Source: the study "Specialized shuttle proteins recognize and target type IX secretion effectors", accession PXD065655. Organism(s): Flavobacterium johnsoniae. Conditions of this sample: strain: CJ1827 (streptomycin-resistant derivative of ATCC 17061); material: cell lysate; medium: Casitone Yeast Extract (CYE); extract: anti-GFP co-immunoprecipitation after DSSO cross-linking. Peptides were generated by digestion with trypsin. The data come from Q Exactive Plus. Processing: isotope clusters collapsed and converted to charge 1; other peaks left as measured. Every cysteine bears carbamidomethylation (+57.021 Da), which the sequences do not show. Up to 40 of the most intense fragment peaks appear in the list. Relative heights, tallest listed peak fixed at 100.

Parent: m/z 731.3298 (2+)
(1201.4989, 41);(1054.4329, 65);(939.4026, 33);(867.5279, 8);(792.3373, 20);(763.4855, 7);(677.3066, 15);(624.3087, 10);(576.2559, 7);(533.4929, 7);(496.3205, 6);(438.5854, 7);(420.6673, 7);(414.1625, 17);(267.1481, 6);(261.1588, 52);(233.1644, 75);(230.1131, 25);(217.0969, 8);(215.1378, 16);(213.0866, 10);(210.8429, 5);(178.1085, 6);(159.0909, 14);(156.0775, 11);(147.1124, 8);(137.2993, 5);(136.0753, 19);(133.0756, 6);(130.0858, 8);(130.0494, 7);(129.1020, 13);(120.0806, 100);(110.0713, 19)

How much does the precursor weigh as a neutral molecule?
First m/z − 1.00728, then × 2: 1460.645 Da.

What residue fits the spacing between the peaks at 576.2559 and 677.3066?
Delta = 101.0507; match: threonine (T) (residue mass 101.0477).

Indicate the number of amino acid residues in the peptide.
Length: 12 residues.

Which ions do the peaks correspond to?
120.08 (immonium F); 129.10 (y1-H2O); 130.09 (y1-NH3); 147.11 (y1); 233.16 (a2); 261.16 (b2); 576.26 (y5); 677.31 (y6); 792.34 (y7); 939.40 (y8); 1054.43 (y9); 1201.50 (y10)

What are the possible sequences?
1) LFFDFDTNEGEK [high, 99%]

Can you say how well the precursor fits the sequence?
Calc. m/z 731.3303, error -0.6 ppm.